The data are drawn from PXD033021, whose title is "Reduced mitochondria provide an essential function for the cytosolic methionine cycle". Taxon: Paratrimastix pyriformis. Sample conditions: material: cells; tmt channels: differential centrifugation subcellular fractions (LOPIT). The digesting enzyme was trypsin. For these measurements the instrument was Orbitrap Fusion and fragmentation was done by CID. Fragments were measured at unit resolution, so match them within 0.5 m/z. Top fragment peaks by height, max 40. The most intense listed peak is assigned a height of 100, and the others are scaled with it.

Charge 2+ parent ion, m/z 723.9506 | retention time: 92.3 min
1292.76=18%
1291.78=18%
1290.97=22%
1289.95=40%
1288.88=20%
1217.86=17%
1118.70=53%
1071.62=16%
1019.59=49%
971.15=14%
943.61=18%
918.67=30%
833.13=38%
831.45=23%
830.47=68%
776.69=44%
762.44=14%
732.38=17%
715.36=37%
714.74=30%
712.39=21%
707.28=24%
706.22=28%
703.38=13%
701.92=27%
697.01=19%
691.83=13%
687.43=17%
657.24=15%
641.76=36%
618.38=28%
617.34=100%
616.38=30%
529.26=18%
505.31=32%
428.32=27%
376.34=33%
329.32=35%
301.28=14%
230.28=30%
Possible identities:
#1 [+229.1629]-VVTSVDLQK[+229.1629] (0.99)
Modifications: a TMT 6/10/11-plex tag on the N-terminus and a TMT 6/10/11-plex tag on K9; Molecular formula: C59[13C]8H117N13[15N]2O19; Calculated monoisotopic mass: 1445.8859 Da; Backbone bonds with an ion: 8 of 8; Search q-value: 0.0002; Protein: Flagellar-associated protein (PAPYR_5659, A0ABQ8ULV6); Observed mass: 1445.887 Da
Matched peaks: 301.28 a1, 329.32 b1, 376.34 y1, 428.32 b2, 529.26 b3, 616.38 b4, 617.34 y3, 618.38 y3 isotope, 687.43 a5, 732.38 y4, 830.47 b6, 918.67 y6, 943.61 b7, 1019.59 y7, 1071.62 b8, 1118.70 y8